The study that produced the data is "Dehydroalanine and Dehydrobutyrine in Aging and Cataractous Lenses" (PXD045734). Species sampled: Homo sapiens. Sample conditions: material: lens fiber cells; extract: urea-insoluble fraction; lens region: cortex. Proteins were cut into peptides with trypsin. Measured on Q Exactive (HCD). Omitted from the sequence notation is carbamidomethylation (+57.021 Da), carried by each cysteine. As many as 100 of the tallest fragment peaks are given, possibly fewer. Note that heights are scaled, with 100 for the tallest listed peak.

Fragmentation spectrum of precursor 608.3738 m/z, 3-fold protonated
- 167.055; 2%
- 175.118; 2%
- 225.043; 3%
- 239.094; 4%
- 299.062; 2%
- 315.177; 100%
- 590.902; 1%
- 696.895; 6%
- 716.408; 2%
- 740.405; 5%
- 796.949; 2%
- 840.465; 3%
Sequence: GRTWKPTLVILRINR
Chance of being right: 35%
Could also be: another sequence or form (65%)
Ions assigned:
175.12 y1+
315.18 b3+